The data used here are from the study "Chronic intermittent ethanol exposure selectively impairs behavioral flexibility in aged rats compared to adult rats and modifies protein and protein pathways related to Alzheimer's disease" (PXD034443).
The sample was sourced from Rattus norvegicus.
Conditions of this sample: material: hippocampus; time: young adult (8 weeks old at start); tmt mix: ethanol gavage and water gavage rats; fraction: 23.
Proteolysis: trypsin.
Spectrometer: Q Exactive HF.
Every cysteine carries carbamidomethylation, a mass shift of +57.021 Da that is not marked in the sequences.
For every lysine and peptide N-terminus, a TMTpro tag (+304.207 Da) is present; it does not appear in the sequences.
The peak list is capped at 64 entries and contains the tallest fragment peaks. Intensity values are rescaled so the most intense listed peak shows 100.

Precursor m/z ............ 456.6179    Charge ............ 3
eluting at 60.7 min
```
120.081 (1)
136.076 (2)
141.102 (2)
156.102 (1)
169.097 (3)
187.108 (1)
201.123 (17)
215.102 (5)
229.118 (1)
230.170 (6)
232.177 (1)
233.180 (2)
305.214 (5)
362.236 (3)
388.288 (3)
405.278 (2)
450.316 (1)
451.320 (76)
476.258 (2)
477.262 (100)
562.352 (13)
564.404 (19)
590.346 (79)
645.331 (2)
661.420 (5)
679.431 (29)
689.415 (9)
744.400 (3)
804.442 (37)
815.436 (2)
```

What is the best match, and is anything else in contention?
GDIVDIK (prob. 99%)

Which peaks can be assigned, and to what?
477.262 (b2); 590.346 (b3); 451.320 (y1); 804.442 (b5); 679.431 (y3); 564.404 (y2); 201.123 (int DI-CO); 562.352 (a3); 689.415 (b4); 305.214 (intact tag); 661.420 (y3-H2O); 215.102 (int VD); 362.236 (b1); 187.108 (int VD-CO); 229.118 (int DI)